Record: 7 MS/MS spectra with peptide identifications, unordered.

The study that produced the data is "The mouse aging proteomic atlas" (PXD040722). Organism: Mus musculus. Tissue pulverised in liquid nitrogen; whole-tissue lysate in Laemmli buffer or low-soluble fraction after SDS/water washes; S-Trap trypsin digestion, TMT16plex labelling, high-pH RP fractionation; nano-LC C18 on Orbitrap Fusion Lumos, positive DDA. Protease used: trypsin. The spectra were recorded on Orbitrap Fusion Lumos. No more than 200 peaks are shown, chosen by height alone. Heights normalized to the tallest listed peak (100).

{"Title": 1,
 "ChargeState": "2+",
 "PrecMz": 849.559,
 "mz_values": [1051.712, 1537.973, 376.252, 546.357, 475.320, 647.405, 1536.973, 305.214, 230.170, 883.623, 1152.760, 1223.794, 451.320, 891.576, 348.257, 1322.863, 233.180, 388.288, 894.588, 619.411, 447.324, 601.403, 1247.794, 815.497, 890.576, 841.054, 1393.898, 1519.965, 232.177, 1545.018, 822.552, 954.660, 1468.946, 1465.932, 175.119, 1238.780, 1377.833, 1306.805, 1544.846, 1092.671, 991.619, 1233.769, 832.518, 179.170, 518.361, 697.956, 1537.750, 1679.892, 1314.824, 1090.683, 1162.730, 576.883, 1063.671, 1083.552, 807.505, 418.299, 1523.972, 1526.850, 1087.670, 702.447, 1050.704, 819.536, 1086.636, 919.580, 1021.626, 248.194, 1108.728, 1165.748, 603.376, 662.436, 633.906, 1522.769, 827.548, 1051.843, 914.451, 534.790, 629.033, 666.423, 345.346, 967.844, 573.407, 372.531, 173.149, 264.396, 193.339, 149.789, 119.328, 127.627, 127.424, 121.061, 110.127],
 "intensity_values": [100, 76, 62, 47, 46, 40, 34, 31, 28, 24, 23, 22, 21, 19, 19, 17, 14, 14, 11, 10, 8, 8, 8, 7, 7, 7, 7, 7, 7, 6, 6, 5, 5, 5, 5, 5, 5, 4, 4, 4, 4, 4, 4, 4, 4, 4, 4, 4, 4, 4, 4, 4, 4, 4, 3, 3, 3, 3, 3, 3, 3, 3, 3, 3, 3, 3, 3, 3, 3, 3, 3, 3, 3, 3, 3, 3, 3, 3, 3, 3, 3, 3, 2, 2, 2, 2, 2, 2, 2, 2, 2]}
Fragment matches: 305.214: tag ion; 348.257: a(1); 376.252: b(1); 447.324: a(2); 451.320: y(1); 475.320: b(2); 518.361: a(3); 546.357: b(3); 576.883: y(5)^2; 601.403: int. PAK(+304.21); 619.411: a(4); 647.405: b(4); 702.447: int. TPAK(+304.21); 815.497: b(6); 883.623: y(2); 954.660: y(3); 1051.712: y(4); 1152.760: y(5); 1223.794: y(6); 1247.794: b(7); 1322.863: y(7)
Peptide candidates:
1. (+304.21)-AVATPAK(+304.21)K(+304.21) (99%)
Mods: a TMTpro tag on the N-terminus, a TMTpro tag on K7 and a TMTpro tag on K8

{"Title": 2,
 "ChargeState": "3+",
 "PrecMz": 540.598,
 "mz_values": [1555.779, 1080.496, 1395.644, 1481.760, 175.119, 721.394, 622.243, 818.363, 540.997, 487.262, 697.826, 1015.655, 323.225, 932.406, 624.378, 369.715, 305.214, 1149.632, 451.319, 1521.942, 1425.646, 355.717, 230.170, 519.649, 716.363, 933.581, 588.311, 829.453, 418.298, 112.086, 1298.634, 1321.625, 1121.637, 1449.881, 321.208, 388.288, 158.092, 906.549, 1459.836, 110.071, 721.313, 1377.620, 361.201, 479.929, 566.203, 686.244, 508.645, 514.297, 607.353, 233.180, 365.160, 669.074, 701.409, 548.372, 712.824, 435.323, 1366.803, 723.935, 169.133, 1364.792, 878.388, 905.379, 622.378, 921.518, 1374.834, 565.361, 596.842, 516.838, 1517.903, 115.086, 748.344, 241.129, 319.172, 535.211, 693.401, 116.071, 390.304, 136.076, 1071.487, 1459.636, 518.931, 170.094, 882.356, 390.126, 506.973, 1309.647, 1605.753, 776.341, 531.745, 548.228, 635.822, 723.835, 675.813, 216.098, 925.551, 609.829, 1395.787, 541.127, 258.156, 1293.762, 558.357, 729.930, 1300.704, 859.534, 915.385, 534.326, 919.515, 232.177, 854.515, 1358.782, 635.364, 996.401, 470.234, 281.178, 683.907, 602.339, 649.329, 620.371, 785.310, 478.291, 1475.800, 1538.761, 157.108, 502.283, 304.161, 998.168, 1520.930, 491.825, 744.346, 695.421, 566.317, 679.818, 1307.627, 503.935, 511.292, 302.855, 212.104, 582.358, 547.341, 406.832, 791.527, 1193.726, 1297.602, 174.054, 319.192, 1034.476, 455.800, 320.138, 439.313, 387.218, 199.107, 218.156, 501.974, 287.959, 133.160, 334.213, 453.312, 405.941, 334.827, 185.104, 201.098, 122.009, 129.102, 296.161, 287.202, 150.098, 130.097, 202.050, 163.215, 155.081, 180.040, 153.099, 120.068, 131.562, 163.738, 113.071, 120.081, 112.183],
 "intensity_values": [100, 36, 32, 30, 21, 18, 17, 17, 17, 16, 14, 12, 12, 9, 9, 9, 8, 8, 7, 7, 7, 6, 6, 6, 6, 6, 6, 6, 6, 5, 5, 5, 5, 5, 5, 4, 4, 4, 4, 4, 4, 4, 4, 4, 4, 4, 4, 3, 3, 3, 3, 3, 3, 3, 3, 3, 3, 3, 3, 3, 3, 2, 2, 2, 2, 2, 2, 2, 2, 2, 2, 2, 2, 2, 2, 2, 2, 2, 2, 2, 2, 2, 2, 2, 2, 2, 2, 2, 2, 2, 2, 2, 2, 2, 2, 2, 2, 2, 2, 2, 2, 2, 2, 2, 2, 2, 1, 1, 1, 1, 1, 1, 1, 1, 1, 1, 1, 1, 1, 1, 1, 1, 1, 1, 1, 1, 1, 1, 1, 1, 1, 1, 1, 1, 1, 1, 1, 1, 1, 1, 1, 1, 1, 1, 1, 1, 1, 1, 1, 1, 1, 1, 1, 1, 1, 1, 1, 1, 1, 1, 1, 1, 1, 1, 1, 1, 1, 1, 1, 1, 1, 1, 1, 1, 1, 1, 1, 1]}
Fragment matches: 112.086: immonium R-17; 136.076: immonium Y; 157.108: y(1)-18; 158.092: y(1)-17; 175.119: y(1); 258.156: y(2)-64; 305.214: tag ion; 361.201: b(3)-17^2; 369.715: b(3)^2; 502.283: b(6)-18^2; 511.292: b(6)^2; 535.211: y(4)-64; 566.317: b(7)-18^2; 607.353: b(2)-17; 622.243: y(5)-64; 624.378: b(2); 686.244: y(5); 721.313: y(6)-64; 721.394: b(3)-17; 785.310: y(6); 818.363: y(7)-64; 882.356: y(7); 932.406: y(8)-64; 996.401: y(8); 1121.637: a(7); 1149.632: b(7); 1298.634: b(8)
Peptide candidates:
1. [+304.2071]-YRNPVSQC[+45.9877]M[+15.9949]R (90%)

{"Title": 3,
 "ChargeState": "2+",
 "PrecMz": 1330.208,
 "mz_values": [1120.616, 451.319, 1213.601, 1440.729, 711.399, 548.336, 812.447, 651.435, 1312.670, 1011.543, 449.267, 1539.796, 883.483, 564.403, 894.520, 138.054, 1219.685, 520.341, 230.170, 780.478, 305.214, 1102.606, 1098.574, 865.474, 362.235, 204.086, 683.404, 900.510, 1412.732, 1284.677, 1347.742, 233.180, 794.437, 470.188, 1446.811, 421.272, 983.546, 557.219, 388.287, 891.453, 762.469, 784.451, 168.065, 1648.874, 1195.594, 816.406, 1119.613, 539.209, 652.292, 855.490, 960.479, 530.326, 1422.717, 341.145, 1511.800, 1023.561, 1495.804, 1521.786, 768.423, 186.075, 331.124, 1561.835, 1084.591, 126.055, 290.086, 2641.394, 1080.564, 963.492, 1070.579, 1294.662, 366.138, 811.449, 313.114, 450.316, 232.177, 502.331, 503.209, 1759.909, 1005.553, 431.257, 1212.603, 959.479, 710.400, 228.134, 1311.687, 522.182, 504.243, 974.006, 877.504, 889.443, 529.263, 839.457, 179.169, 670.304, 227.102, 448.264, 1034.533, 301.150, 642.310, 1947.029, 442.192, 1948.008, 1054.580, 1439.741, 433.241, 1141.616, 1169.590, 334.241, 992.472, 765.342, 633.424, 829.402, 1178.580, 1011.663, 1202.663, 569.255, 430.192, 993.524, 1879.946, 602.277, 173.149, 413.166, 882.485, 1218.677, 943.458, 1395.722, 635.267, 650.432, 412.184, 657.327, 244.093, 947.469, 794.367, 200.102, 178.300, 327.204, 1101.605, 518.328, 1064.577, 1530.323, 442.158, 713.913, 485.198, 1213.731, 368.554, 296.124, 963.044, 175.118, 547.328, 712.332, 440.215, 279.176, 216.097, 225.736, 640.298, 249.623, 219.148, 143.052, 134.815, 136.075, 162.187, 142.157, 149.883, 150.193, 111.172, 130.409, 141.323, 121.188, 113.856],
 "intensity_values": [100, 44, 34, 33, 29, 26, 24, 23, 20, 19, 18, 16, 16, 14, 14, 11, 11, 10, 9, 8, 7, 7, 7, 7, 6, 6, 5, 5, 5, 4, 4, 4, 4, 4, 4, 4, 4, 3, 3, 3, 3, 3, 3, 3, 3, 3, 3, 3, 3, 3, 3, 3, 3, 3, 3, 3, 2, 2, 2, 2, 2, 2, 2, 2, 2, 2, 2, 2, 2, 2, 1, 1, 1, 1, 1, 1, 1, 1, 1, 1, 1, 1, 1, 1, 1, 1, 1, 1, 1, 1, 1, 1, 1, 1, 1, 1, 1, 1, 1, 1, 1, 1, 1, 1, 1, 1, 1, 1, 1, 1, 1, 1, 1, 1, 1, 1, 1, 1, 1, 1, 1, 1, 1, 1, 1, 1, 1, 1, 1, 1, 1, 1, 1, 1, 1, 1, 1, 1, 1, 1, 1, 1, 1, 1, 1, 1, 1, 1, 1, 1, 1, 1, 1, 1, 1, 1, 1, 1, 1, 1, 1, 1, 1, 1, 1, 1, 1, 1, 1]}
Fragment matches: 136.075: immonium Y; 200.102: int. AQ; 216.097: int. QS; 227.102: int. PE; 228.134: int. VQ; 244.093: int. EN; 301.150: int. TAQ; 305.214: tag ion; 313.114: int. QSD-18; 327.204: int. VQV; 331.124: int. QSD; 334.241: a(1); 341.145: int. PEN; 362.235: b(1); 421.272: a(2); 430.192: int. QSDV; 431.257: b(2)-18; 440.215: int. VPEN; 449.267: b(2); 451.319: y(1); 470.188: int. PENE; 520.341: a(3); 530.326: b(3)-18; 548.336: b(3); 557.219: int. PENES; 564.403: y(2); 633.424: y(3)-18; 651.435: y(3); 670.304: int. PENESI; 683.404: a(4); 711.399: b(4); 762.469: y(4)-18; 780.478: y(4); 784.451: a(5); 794.437: b(5)-18; 812.447: b(5); 855.490: a(6); 865.474: b(6)-18; 883.483: b(6); 894.520: y(5); 983.546: a(7); 993.524: b(7)-18; 1005.553: y(6)-18; 1011.543: b(7); 1023.561: y(6); 1070.579: a(8); 1080.564: b(8)-18; 1098.574: b(8); 1102.606: y(7)-18; 1120.616: y(7); 1195.594: b(9)-18; 1202.663: y(8)-17; 1213.601: b(9); 1219.685: y(8); 1284.677: a(10); 1294.662: b(10)-18; 1312.670: b(10); 1347.742: y(9); 1412.732: a(11); 1422.717: b(11)-18; 1440.729: b(11); 1446.811: y(10); 1511.800: a(12); 1521.786: b(12)-18; 1539.796: b(12); 1561.835: y(11); 1648.874: y(12); 1759.909: y(13)-17; 1879.946: b(15)
Peptide candidates:
1. (+304.21)-GSVYTAQSDVQVPENESIK(+304.21) (99%)
Mods: a TMTpro tag on the N-terminus and a TMTpro tag on K19

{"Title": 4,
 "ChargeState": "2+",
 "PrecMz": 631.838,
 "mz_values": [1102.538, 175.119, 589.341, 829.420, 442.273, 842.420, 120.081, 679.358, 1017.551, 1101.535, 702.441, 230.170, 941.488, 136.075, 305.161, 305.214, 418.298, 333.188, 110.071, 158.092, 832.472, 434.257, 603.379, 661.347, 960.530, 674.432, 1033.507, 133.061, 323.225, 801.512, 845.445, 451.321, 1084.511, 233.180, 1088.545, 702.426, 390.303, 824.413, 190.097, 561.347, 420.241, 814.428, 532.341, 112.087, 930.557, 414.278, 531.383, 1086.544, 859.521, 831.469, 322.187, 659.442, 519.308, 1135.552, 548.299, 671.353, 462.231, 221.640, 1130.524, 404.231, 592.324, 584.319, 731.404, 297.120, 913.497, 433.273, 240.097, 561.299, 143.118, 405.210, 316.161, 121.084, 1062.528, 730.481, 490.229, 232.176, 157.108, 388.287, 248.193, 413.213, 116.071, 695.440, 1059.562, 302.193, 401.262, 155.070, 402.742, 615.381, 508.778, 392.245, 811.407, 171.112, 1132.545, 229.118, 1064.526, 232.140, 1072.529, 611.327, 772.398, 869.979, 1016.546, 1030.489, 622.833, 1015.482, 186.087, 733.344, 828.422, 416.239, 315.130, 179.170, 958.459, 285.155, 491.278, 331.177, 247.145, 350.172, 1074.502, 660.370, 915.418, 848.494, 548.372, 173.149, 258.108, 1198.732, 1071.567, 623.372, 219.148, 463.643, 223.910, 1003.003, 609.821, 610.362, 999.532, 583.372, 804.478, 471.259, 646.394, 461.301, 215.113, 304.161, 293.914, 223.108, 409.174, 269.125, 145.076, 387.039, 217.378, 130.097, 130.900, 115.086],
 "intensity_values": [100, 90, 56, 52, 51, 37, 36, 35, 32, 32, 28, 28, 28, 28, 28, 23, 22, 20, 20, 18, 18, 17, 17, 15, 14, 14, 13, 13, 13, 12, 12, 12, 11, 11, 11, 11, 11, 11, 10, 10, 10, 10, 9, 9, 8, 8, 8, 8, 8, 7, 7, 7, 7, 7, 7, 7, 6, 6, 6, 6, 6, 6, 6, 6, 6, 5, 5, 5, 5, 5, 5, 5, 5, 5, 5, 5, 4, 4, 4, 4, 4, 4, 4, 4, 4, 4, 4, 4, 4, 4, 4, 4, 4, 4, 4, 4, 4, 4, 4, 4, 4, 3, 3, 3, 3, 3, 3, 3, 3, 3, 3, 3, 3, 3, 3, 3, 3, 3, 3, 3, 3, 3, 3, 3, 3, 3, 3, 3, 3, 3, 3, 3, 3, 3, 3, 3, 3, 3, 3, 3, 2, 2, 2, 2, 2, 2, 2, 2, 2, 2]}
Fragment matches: 112.087: immonium R-17; 120.081: immonium F; 121.084: immonium F iso1; 136.075: immonium Y; 157.108: y(1)-18; 158.092: y(1)-17; 175.119: y(1); 305.161: y(2)-17; 305.214: tag ion; 322.187: y(2); 350.172: int. SYV; 404.231: y(3)-17; 409.174: int. GTSY; 434.257: b(1); 491.278: b(2); 584.319: y(4); 592.324: b(3); 622.833: prec-18^2; 661.347: b(4)-18; 671.353: y(5); 679.358: b(4); 772.398: y(6); 811.407: y(7)-18; 814.428: a(5); 824.413: b(5)-18; 829.420: y(7); 842.420: b(5); 913.497: a(6); 941.488: b(6)
Peptide candidates:
1. (+304.21)-EGTSYVFR (99%)
Mods: a TMTpro tag on the N-terminus

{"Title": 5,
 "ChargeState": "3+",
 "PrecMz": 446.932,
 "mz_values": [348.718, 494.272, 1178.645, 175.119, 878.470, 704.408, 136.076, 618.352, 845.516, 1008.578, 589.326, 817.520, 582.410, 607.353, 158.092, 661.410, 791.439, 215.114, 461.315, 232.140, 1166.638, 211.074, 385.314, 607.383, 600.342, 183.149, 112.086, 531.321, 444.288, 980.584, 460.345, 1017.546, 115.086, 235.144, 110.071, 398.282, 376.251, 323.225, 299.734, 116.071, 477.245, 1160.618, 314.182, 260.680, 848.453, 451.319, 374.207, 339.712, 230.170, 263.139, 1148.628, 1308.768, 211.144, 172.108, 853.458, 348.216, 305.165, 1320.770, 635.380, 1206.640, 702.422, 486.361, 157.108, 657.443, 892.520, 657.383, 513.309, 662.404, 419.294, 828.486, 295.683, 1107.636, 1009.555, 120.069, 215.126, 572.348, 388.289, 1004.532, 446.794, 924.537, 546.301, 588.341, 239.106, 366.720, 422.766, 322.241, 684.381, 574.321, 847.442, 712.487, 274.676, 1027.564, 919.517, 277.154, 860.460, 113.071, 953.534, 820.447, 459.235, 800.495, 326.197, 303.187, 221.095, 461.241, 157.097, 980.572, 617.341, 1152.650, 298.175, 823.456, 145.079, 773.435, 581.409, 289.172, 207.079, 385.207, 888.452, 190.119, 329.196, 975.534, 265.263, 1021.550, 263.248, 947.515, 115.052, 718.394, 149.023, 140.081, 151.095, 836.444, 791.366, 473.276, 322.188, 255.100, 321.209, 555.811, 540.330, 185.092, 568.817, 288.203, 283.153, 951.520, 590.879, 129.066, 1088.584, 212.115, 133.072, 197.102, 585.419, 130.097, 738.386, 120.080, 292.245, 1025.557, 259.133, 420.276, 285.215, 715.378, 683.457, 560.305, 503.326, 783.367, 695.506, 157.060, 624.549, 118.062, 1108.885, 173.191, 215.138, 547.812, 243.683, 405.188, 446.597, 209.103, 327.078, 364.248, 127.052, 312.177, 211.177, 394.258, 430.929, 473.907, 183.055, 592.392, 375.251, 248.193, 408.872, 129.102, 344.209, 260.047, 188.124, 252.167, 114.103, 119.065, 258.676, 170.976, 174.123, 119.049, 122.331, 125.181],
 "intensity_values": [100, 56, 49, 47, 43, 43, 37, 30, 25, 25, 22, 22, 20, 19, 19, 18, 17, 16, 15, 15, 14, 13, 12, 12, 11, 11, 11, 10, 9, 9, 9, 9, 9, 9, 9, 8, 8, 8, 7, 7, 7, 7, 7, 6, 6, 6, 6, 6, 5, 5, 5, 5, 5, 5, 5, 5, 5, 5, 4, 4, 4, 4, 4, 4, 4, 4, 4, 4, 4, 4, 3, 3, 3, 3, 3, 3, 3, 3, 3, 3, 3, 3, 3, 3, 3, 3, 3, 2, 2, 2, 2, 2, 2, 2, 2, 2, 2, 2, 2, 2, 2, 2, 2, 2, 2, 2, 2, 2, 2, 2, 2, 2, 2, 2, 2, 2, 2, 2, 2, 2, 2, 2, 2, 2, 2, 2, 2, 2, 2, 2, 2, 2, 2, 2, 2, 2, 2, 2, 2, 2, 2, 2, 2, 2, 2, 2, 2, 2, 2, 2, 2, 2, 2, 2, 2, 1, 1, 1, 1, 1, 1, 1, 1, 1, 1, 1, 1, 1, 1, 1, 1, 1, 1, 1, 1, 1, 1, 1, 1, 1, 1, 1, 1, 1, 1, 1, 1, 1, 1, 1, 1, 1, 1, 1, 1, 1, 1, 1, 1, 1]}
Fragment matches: 112.086: immonium R-17; 129.102: int. VG-28; 136.076: immonium Y; 157.097: int. VG; 157.108: y(1)-18; 158.092: y(1)-17; 175.119: y(1); 183.149: int. PI-28; 185.092: int. SP; 211.144: int. PI; 215.114: y(2)-17; 232.140: y(2); 235.144: int. YV-28; 263.139: int. YV; 274.676: b(2)^2; 277.154: int. IY; 298.175: int. SPI; 314.182: y(3)-17; 366.720: b(4)^2; 374.207: int. PIY; 385.207: int. SSPI; 461.241: int. SPIY; 461.315: b(1); 473.276: int. PIYV; 477.245: y(4)-17; 494.272: y(4); 531.321: b(2)-17; 574.321: b(8)-17^2; 607.353: y(5); 607.383: a(3); 618.352: b(3)-17; 635.380: b(3); 704.408: y(6); 773.435: y(7)-18; 791.439: y(7); 817.520: a(5); 828.486: b(5)-17; 845.516: b(5); 860.460: y(8)-18; 878.470: y(8); 980.584: a(6); 1008.578: b(6)
Peptide candidates:
1. (+304.21)-RSSPIYVGR (99%)
Mods: a TMTpro tag on the N-terminus

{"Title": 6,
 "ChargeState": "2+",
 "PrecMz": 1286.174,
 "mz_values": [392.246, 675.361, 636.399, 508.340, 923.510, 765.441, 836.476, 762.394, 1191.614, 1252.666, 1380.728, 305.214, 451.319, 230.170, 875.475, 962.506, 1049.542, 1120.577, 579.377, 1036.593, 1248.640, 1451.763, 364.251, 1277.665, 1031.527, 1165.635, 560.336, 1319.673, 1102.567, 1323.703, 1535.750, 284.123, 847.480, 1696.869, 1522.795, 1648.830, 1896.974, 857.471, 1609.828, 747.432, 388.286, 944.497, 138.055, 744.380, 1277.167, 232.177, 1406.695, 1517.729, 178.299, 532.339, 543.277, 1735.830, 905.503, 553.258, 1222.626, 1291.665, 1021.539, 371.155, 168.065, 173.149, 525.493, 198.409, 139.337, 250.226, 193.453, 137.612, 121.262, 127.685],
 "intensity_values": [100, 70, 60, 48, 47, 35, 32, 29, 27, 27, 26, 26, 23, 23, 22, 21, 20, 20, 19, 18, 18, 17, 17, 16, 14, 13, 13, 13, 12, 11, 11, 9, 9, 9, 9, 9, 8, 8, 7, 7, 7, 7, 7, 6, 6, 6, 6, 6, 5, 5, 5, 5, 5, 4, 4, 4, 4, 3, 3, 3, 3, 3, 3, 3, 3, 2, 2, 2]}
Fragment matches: 284.123: int. PAD; 305.214: tag ion; 364.251: a(1); 371.155: int. PADS; 392.246: b(1); 451.319: y(1); 508.340: y(2); 532.339: a(3); 560.336: b(3); 579.377: y(3); 636.399: y(4); 675.361: b(4); 744.380: b(5)-18; 747.432: y(5)-18; 762.394: b(5); 765.441: y(5); 836.476: y(6); 847.480: a(6); 857.471: b(6)-18; 875.475: b(6); 905.503: y(7)-18; 923.510: y(7); 944.497: b(7)-18; 962.506: b(7); 1031.527: b(8)-18; 1036.593: y(8); 1049.542: b(8); 1102.567: b(9)-18; 1120.577: b(9); 1165.635: y(9); 1191.614: b(10); 1248.640: b(11); 1252.666: y(10); 1277.167: prec-18^2; 1277.665: prec-17^2; 1319.673: b(12); 1323.703: y(11); 1380.728: y(12); 1406.695: b(13); 1451.763: y(13); 1517.729: b(14)-18; 1522.795: y(14); 1535.750: b(14); 1609.828: y(15); 1648.830: b(15); 1696.869: y(16); 1896.974: y(18)
Peptide candidates:
1. (+304.21)-SPADSLSSAAGASELSAEGAGK(+304.21) (99%)
Mods: a TMTpro tag on the N-terminus and a TMTpro tag on K22

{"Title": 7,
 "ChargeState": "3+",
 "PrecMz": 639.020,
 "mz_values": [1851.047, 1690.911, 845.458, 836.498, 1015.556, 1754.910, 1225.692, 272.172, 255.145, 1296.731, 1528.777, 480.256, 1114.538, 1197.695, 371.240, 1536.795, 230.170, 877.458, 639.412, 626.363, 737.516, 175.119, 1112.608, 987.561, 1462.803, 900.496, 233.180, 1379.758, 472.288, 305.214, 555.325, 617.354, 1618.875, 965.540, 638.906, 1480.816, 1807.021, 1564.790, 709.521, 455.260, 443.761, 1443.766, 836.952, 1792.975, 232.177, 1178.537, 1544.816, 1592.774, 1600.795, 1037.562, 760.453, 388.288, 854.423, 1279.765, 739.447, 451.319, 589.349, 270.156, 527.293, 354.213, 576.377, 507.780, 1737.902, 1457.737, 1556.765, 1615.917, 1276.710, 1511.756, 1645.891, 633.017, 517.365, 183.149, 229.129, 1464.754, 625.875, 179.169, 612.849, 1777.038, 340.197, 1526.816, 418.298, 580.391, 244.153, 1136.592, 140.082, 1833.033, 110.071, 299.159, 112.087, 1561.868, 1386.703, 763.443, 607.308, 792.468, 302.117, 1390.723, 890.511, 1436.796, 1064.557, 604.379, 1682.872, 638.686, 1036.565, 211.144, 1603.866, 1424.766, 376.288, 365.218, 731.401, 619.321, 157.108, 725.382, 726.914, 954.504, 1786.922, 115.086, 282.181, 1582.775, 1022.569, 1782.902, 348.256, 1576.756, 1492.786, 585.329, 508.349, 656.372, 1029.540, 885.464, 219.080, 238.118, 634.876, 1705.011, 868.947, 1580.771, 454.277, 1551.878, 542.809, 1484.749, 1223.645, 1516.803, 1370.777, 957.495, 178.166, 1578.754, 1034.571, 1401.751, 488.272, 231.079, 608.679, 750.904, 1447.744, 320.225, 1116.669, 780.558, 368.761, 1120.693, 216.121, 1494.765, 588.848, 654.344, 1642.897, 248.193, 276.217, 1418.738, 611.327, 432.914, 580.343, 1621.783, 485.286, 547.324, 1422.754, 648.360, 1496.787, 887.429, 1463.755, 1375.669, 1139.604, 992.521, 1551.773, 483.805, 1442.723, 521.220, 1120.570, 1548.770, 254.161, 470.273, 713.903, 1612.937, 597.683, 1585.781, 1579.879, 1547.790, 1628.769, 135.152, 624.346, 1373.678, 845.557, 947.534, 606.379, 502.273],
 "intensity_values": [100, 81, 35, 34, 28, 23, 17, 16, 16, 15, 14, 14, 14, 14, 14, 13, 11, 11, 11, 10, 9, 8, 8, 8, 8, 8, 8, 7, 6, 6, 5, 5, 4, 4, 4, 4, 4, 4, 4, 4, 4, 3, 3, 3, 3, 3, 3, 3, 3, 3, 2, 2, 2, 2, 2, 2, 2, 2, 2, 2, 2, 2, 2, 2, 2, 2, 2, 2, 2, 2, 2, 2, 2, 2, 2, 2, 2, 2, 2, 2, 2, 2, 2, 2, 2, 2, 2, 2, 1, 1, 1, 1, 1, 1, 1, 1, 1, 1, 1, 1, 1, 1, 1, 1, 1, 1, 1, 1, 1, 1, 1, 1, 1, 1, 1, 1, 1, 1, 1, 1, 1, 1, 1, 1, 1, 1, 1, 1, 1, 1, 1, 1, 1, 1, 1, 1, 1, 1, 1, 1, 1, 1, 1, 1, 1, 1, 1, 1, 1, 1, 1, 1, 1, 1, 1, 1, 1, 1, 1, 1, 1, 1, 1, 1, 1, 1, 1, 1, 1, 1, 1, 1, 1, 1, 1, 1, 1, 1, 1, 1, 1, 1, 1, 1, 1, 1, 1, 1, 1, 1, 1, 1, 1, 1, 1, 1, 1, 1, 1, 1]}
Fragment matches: 112.087: immonium R-17; 135.152: reporter ion; 157.108: y(1)-18; 175.119: y(1); 254.161: y(2)-18; 255.145: y(2)-17; 272.172: y(2); 282.181: int. PIA; 305.214: tag ion; 354.213: y(3)-17; 371.240: y(3); 443.761: b(2)^2; 454.277: y(4)-18; 455.260: y(4)-17; 472.288: y(4); 555.325: y(5)-64; 619.321: y(5); 626.363: y(6)-64; 633.017: prec-18^3; 709.521: a(1); 737.516: b(1); 739.447: y(7)-64; 836.498: y(8)-64; 900.496: y(8); 965.540: y(9)-64; 987.561: a(3); 1015.556: b(3); 1029.540: y(9); 1112.608: b(4); 1114.538: y(10)-64; 1178.537: y(10); 1197.695: a(5); 1225.692: b(5); 1296.731: b(6); 1379.758: b(7)-64; 1443.766: b(7); 1480.816: b(8)-64; 1544.816: b(8); 1579.879: b(9)-64
Peptide candidates:
1. [+304.2071]-K[+304.2071]C[+45.9877]EPIAM[+15.9949]TVPR (90%)